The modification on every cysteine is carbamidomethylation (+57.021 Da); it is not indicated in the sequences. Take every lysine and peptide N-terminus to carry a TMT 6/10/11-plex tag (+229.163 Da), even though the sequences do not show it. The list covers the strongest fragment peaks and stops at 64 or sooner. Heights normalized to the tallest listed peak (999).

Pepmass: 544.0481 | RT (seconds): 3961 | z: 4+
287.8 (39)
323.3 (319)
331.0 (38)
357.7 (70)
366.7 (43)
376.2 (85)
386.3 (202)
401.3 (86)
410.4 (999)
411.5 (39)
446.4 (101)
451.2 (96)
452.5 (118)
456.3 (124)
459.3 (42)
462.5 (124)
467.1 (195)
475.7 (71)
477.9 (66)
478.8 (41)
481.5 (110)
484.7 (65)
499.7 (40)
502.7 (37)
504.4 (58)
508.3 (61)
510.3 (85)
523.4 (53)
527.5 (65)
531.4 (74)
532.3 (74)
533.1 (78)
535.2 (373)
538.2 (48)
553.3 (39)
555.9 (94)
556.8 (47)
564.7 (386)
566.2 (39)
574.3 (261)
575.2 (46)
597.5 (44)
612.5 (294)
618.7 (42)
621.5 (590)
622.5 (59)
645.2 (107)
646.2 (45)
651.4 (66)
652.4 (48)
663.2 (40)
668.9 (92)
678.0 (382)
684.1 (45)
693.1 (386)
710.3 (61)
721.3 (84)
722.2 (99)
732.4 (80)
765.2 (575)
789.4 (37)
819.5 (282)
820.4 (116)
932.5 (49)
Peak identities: 451.2 is y3; 651.4 is y5; 819.5 is y7; 410.4 is y7(2+); 932.5 is y8; 467.1 is y8(2+); 523.4 is y9(2+); 693.1 is y12(2+); 721.3 is y13(2+); 765.2 is y14(2+); 459.3 is b2; 574.3 is b3; 645.2 is b4; 323.3 is b4(2+); 732.4 is b5; 789.4 is b6; 564.7 is b9(2+); 621.5 is b10(2+); 678.0 is b11(2+); 555.9 is b9-H2O(2+); 612.5 is b10-H2O(2+); 668.9 is b11-H2O(2+); 575.2 is b3 M+1; 646.2 is b4 M+1; 820.4 is y7 M+1
Best candidate: TQDASGPELILPASIEFR (confidence 0.99)
Modifications: only the fixed ones | Elemental formula: C94[13C]4H158N23[15N]O31 | Calculated monoisotopic mass: 2172.1629 Da | Precursor error: +0.2 ppm | Bond coverage: 10 of 17 | Source protein: Afadin (AFDN, P55196) | Protein positions: 591-608 | Organism: Homo sapiens

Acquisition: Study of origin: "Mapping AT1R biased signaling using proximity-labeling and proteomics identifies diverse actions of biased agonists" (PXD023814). Sample from Homo sapiens. The enzyme used for digestion was trypsin. Precursors were fragmented using CID. Low-resolution MS/MS; allow 0.5 m/z on fragment masses.